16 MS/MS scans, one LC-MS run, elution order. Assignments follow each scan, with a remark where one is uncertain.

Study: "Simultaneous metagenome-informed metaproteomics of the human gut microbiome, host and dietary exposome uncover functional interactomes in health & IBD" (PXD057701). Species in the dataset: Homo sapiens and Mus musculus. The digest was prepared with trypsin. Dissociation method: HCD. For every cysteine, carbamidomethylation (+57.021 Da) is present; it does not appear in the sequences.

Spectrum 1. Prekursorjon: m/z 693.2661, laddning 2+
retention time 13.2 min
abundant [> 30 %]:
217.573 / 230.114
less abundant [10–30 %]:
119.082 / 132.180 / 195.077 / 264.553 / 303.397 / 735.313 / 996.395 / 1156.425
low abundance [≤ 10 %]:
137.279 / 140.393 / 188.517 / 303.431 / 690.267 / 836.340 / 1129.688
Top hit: TQCCTGEQCNK - fairly confident, 90%
Elemental formula: C50H84N18O22S3
Protein: EP1 (Lypd8l, Q6YI28)
Order not shown by the fragments: T1-Q2, C4-T5, G6-K11
Assigned peaks:
b2: 230.11
y6: 735.31
y8: 996.40
y9: 1156.43

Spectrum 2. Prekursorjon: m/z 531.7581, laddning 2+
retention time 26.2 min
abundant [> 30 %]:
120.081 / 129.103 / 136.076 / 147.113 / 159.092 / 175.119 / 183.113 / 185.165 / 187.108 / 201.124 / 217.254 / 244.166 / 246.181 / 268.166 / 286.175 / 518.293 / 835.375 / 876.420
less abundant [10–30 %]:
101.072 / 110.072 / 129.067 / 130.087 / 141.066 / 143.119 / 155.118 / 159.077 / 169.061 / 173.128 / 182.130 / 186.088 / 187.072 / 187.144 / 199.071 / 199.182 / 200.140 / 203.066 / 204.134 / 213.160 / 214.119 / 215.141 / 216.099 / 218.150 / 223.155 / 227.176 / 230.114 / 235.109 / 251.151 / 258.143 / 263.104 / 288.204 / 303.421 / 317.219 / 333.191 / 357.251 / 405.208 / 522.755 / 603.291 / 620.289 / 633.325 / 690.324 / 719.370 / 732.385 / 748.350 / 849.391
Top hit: QVSDDLTER - fairly confident, 95%
Elemental formula: C42H71N13O19
Order not shown by the fragments: Q1-V2, T7-E8
Assigned peaks:
a1: 101.07
y1: 175.12
a2: 200.14
y3: 405.21
y4: 518.29
parent-18(2+): 522.76
y5: 633.33
y6: 748.35
y7: 835.38

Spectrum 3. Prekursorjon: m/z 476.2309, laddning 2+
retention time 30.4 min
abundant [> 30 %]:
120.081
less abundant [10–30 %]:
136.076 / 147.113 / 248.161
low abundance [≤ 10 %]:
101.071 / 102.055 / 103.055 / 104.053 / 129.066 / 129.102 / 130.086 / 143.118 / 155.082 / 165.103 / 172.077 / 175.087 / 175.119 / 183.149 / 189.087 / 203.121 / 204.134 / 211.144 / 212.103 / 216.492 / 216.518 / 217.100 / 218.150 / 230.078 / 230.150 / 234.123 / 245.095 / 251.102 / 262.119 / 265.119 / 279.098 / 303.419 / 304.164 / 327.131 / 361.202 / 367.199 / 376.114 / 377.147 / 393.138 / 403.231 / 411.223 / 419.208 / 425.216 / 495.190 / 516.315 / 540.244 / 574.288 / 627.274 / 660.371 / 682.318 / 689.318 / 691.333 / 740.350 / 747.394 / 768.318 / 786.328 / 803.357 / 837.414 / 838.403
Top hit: GGPLSDSYR - fairly confident, 90%
Elemental formula: C40H62N12O15
Order not shown by the fragments: S7-Y8
Assigned peaks:
imm Y: 136.08
y1: 175.12
b3: 212.10
y7(2+): 419.21
y3: 425.22
y4: 540.24
y5: 627.27
y6: 740.35
y7: 837.41

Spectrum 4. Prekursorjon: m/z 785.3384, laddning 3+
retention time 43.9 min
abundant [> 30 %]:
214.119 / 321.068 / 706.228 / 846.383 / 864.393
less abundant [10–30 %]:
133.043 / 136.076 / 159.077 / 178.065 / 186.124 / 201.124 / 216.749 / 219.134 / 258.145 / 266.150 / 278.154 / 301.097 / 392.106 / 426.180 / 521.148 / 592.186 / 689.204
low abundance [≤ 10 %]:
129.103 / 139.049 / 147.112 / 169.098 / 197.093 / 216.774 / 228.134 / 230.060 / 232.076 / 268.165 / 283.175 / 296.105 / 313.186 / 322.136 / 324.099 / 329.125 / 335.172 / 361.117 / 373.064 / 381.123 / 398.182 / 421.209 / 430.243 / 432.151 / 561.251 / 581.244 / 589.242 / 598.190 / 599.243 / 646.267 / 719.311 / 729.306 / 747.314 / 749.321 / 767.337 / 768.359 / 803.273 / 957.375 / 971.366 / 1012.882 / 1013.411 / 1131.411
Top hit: VNVQFNNGEHGFNNQDM(ox)DMK - leaning, 70%; VNVQFNNGEHGFNNQDMDM(ox)K - doubtful, 15%
Protein: Ectonucleotide pyrophosphatase/phosphodiesterase family member 7 (Enpp7, Q3TIW9)
Assigned peaks (best match):
y1-18: 129.10
y1: 147.11
a2: 186.12
y3(2+): 197.09
b2: 214.12
y2: 278.15
b3: 313.19
b10-18(2+): 561.25
y10-18(2+): 599.24
y16(2+): 957.38
y17-17(2+): 1012.88

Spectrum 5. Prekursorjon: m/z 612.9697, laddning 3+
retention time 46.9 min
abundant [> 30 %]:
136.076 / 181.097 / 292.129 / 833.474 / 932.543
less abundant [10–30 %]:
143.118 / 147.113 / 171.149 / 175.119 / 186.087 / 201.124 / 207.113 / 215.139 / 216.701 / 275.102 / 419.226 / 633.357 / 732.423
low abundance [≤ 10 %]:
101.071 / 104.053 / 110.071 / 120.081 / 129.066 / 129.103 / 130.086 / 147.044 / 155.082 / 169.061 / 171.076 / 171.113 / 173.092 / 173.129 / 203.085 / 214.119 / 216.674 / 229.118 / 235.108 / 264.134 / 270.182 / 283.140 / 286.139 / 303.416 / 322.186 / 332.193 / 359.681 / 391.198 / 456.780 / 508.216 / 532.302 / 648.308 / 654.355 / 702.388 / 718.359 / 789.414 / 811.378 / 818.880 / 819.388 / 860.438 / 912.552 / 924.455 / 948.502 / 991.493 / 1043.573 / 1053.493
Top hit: GQLEGHLGPETPLAM(ox)DR - fairly confident, 90%
Elemental formula: C77H125N23O27S
Order not shown by the fragments: G1-Q2, L3-T11, P12-L13, A14-D16
Assigned peaks:
imm Q: 101.07
imm M: 104.05
imm H: 110.07
b2-17: 169.06
y1: 175.12
b2: 186.09
y6(2+): 359.68
y4: 508.22
y6-64: 654.36
y6: 718.36
Likely interfering peptide: YQVTVTLSGQK (2+, m/z 612.34): y1 147.11, b2 292.13, y3 332.19, b3 391.20, y4 419.23, y6 633.36, y7 732.42, y8 833.47, y9 932.54

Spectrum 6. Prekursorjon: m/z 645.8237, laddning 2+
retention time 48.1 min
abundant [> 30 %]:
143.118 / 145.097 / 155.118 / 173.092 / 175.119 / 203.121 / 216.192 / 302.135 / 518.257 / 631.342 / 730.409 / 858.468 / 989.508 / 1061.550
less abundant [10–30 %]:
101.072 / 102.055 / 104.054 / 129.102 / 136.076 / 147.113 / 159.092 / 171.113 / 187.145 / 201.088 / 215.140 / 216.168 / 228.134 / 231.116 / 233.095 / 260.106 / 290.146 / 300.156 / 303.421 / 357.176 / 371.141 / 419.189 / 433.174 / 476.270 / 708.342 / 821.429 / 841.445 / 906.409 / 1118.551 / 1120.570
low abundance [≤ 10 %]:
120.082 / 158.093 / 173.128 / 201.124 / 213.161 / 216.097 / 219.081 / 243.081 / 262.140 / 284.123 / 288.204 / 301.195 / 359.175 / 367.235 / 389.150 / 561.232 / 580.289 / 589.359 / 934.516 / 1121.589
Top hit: TAEMQVIVEDR - confident, 99%
Elemental formula: C53H91N15O20S
Protein: Cadherin-related family member 2 (Cdhr2, E9Q7P9)
Order not shown by the fragments: T1-A2
Assigned peaks:
imm Q: 101.07
imm E: 102.06
imm M: 104.05
a2: 145.10
y1-17: 158.09
b2: 173.09
y1: 175.12
internal AE: 201.09
internal VI: 213.16
internal QV: 228.13
internal MQ: 260.11
b3-18: 284.12
y2: 290.15
b3: 302.14
internal MQV: 359.18
internal EMQ-18: 371.14
internal EMQ: 389.15
y3: 419.19
b4: 433.17
y4: 518.26
b5: 561.23
y5: 631.34
y6: 730.41
y7-17: 841.45
y7: 858.47
y8: 989.51
y9: 1118.55

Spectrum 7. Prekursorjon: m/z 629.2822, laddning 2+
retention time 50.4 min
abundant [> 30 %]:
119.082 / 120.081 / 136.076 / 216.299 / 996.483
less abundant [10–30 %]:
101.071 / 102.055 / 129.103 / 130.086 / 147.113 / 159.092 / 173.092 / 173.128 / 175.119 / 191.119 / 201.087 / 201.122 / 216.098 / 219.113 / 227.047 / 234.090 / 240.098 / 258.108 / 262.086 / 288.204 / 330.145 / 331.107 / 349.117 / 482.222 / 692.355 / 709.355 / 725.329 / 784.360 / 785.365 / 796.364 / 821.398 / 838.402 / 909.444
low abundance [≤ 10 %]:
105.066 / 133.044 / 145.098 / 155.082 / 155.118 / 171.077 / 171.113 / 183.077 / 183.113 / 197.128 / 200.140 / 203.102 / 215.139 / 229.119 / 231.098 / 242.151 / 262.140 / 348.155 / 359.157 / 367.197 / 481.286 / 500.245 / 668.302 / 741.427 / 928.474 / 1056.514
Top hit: TCSIAGWGYDK - confident, 99%
Elemental formula: C55H80N14O18S
Protein: Enteropeptidase (Tmprss15, P97435)
Order not shown by the fragments: T1-C2, G8-Y9
Assigned peaks:
y1-18: 129.10
y1-17: 130.09
imm C(cam): 133.04
imm Y: 136.08
y1: 147.11
imm W: 159.09
a2: 234.09
internal IAG: 242.15
b2: 262.09
y2: 262.14
b3-18: 331.11
b3: 349.12
y4: 482.22
y5: 668.30
y6: 725.33
y7: 796.36
y8: 909.44
y9: 996.48

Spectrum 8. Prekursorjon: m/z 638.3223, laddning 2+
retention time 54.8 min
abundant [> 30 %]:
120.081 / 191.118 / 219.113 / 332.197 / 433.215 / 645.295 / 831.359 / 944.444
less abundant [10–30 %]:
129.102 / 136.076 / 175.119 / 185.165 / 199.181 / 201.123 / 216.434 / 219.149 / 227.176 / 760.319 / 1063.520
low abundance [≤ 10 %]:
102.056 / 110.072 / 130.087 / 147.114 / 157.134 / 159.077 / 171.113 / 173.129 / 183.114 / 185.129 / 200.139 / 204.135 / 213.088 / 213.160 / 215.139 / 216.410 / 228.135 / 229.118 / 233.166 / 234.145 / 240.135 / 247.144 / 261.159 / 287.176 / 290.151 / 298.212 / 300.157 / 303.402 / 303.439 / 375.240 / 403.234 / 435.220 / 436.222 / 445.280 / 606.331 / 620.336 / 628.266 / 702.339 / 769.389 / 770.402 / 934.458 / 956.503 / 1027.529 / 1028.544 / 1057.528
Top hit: AFILADPDGSNR - confident, 99%
Elemental formula: C55H86N16O19
Protein: Neutral ceramidase (Asah2, Q9JHE3)
Order not shown by the fragments: A1-F2, P7-D8, G9-N11
Assigned peaks:
imm F: 120.08
internal LA-28: 157.13
y1: 175.12
internal LA: 185.13
a2: 191.12
internal IL-28: 199.18
internal DP: 213.09
b2: 219.11
internal IL: 227.18
internal FI-28: 233.17
internal FI: 261.16
internal ILA: 298.21
internal LAD: 300.16
b3: 332.20
y4: 433.22
b4: 445.28
y6-17: 628.27
y6: 645.30
y7: 760.32
y8: 831.36
y9: 944.44
y10: 1057.53

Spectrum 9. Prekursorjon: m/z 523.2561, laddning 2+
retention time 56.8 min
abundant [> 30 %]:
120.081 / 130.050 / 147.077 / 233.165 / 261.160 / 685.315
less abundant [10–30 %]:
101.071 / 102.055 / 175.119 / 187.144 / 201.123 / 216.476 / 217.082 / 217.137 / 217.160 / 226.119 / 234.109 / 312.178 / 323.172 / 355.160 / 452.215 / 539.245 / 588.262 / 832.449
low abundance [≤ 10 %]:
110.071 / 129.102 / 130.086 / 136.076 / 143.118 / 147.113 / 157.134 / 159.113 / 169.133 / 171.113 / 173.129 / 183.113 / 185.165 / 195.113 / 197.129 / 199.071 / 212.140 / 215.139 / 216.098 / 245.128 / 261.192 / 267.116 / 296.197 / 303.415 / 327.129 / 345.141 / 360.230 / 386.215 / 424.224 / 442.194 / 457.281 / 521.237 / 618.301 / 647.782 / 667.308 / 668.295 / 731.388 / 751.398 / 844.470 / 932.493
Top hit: unknown

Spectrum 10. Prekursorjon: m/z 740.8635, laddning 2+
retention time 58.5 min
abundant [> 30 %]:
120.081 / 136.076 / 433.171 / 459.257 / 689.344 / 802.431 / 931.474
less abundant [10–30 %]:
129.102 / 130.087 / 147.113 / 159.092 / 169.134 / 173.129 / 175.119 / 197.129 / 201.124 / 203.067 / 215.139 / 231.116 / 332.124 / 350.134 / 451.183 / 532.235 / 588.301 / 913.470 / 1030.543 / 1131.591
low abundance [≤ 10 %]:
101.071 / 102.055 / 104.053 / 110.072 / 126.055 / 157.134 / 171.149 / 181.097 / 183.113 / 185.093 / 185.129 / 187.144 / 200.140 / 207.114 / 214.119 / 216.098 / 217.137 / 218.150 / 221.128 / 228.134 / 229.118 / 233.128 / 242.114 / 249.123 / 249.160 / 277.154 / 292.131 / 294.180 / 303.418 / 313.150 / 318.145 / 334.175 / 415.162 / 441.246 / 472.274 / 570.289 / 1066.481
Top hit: not identified

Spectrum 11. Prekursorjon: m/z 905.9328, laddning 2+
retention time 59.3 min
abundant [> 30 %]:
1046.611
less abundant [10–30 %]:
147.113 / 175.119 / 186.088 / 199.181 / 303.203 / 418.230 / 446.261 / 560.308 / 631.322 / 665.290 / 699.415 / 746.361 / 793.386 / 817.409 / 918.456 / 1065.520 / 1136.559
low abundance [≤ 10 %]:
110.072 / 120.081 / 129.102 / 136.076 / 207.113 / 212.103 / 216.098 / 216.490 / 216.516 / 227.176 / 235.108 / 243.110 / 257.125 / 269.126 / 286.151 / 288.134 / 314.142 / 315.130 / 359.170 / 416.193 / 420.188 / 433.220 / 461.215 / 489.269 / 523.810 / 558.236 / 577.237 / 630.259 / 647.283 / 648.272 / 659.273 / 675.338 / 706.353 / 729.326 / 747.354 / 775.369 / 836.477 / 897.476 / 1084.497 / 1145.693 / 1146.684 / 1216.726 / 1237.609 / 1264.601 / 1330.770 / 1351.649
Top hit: not identified

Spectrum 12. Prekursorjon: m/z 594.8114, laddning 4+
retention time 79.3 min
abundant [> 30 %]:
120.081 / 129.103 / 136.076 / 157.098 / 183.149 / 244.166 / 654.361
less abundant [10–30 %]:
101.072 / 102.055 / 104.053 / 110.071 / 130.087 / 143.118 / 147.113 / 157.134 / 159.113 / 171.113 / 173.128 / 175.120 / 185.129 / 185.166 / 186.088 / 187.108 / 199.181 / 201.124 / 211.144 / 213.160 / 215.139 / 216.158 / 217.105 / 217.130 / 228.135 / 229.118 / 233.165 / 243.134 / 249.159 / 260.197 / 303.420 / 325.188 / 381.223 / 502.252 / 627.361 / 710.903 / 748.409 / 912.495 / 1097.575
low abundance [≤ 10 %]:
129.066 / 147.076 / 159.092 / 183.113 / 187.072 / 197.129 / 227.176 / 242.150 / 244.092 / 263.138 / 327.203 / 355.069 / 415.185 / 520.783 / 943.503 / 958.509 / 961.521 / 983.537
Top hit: GVEEGQEQVIPINAGDLFVHPK - confident, 99%
Elemental formula: C106H166N28O34
Protein: Chymotrypsin-like elastase family member 3B (Cela3b, Q9CQ52)
Order not shown by the fragments: G1-V2, G5-V9, P11-I12, G15-L17, F18-V19
Assigned peaks:
imm Q: 101.07
imm E: 102.06
imm H: 110.07
imm F: 120.08
a2: 129.10
y1-17: 130.09
y1: 147.11
b2: 157.10
internal AGD: 244.09
y2: 244.17
internal PIN: 325.19
y3: 381.22
b4: 415.19
y5: 627.36
y12(2+): 654.36
y13(2+): 710.90
y8: 912.50
y9: 983.54
y10: 1097.58

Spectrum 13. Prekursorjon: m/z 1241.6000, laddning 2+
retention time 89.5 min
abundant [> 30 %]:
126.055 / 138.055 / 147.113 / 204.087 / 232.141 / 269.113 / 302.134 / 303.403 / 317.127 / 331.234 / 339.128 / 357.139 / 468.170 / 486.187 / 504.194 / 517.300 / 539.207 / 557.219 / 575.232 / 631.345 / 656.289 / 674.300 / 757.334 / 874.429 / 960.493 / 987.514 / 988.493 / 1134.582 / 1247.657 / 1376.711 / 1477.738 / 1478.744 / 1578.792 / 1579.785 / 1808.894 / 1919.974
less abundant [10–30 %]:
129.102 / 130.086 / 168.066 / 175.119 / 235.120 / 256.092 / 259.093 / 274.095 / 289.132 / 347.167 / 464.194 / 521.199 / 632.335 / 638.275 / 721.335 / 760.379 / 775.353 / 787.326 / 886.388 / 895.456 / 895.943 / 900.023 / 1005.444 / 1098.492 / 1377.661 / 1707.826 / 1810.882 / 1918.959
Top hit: no reliable match

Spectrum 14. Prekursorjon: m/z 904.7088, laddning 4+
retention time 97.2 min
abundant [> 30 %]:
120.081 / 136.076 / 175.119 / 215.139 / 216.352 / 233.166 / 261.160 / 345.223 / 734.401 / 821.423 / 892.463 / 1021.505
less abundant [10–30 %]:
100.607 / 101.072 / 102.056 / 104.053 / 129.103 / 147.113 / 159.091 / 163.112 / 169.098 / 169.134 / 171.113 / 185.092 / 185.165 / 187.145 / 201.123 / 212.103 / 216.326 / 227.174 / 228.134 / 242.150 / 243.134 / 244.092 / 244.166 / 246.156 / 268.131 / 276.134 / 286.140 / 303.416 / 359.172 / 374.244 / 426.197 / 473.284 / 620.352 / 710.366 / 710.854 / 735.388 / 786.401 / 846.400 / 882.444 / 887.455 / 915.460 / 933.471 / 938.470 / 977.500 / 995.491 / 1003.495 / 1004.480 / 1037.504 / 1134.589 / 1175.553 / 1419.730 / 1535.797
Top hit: FLLYTNENPTAFQTLQLSDPSTIEASNFQVAR - fairly confident, 90%
Elemental formula: C162H247N41O53
Protein: Inactive pancreatic lipase-related protein 1 (Pnliprp1, Q5BKQ4)
Order not shown by the fragments: F1-L2, Y4-N8, P9-D19, P20-T22
Assigned peaks:
imm Q: 101.07
imm E: 102.06
imm F: 120.08
imm Y: 136.08
internal VA: 171.11
y1: 175.12
internal PS: 185.09
internal TL-28: 187.15
internal LS: 201.12
internal NP: 212.10
internal TL: 215.14
internal LL: 227.17
internal QV: 228.13
a2: 233.17
internal LQ: 242.15
internal IE: 243.13
internal NE: 244.09
y2: 246.16
b2: 261.16
internal PST-18: 268.13
internal FQ: 276.13
internal PST: 286.14
y3: 345.22
b3: 374.24
y4: 473.28
y5: 620.35
y13(2+): 710.37
y6: 734.40
y7: 821.42
y8: 892.46
b8: 995.49
y9-18: 1003.50
y9-17: 1004.48
y9: 1021.51
y10: 1134.59
y13: 1419.73

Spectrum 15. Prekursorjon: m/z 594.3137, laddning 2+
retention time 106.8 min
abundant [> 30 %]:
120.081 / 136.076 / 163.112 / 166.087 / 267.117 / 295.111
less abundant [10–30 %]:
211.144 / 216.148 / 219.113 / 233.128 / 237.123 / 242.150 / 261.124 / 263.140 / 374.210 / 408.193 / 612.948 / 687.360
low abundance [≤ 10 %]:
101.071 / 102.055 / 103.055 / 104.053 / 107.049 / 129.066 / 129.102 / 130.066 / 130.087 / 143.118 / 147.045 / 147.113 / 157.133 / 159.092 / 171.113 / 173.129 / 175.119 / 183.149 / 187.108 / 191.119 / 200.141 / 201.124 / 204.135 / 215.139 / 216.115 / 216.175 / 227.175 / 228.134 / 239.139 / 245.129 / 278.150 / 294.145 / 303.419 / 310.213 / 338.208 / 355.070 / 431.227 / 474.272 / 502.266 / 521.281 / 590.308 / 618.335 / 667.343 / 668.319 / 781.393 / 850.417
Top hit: no peptide assigned

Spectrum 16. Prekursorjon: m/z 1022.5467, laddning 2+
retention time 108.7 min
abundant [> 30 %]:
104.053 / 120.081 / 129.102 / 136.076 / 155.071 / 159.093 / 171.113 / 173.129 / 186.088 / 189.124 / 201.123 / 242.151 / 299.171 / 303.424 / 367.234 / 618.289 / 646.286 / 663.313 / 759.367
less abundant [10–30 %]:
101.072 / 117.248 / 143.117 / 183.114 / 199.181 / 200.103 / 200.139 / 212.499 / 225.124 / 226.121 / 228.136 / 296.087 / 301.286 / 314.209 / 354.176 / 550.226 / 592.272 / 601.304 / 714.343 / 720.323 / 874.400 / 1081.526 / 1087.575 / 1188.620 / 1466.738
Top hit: unidentified